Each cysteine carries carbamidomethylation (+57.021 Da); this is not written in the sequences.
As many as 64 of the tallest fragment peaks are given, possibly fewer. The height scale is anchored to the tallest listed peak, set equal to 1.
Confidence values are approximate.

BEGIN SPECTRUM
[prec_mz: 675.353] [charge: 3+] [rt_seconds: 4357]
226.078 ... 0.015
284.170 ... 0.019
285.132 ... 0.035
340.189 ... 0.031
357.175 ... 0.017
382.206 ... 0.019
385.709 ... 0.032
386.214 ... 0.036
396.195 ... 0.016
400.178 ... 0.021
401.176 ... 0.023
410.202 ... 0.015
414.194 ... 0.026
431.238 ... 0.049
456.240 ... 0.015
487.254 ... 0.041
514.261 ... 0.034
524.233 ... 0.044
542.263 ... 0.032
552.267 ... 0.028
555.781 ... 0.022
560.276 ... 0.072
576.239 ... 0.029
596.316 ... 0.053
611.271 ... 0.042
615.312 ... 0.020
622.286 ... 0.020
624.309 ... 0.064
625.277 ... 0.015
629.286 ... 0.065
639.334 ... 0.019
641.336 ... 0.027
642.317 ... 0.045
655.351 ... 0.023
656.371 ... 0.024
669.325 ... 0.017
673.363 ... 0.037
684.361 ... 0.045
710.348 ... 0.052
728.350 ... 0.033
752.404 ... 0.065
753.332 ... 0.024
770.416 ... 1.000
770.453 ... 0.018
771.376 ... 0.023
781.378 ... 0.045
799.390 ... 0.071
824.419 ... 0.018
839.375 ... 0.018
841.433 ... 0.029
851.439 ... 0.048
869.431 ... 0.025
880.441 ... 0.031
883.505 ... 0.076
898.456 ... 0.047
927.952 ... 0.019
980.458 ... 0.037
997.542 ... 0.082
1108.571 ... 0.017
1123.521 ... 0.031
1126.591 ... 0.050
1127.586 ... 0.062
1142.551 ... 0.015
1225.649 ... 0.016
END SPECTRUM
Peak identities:
284.170 → y2
431.238 → y3
560.276 → y4
673.363 → y5
770.416 → y6
385.709 → y6++
883.505 → y7
997.542 → y8
1126.591 → y9
1225.649 → y10
684.361 → b8
799.390 → b9
898.456 → b10
655.351 → y5-H2O
752.404 → y6-H2O
1108.571 → y9-H2O
781.378 → b9-H2O
880.441 → b10-H2O
1123.521 → b12-H2O
656.371 → a8
285.132 → int. FH
357.175 → int. ENI
456.240 → int. VENI
487.254 → int. PLEF
624.309 → int. PLEFH
1127.586 → y9 isotope
Leading candidate: GLSQGGALDVENIPLEFHK - 0.99
PTMs: none | Chemical formula: C90H142N24O29 | Explained intensity: 66% | Bond coverage: 10 of 18 | Protein: Heparin cofactor 2 (LOC106580206, A0A1S3NM66) | Protein positions: 45-63

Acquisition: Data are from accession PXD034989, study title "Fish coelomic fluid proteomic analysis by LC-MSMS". Proteins were cut into peptides with trypsin. Instrument: timsTOF Pro.